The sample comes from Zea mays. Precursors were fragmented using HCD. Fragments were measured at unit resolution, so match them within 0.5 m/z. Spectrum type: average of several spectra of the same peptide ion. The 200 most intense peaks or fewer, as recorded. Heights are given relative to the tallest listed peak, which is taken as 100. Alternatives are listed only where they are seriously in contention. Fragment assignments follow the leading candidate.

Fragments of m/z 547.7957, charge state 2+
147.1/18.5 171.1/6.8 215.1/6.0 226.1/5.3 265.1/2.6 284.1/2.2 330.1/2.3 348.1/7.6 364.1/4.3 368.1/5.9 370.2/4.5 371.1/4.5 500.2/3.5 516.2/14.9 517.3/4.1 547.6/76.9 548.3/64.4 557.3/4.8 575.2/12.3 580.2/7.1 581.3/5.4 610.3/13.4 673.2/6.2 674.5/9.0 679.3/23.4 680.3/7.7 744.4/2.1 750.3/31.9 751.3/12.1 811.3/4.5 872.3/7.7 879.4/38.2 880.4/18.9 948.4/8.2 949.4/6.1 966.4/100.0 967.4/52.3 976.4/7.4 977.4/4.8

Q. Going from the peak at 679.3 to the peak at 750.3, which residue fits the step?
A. Here the gap is 71.0, a match for alanine (A) with its residue mass of 71.0.

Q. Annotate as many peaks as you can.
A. y(3)-NH3 (370.2), y(4) (516.2), y(4) isotope (517.3), y(5) (679.3), y(6) (750.3), y(6) isotope (751.3), y(7) (879.4), y(7) isotope (880.4), y(8)-H2O (948.4), y(8) (966.4), y(8) isotope (967.4)

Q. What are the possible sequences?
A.
1. KSEAYELVR: confident

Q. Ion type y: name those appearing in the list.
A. y4, y5, y6, y7 and y8.

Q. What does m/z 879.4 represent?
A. Ion y(7) is the peak at m/z 879.4: the last 7 residues (EAYELVR), charge 1+.

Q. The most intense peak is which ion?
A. Peak at m/z 966.4, assigned y(8): the last 8 residues (SEAYELVR), charge 1+.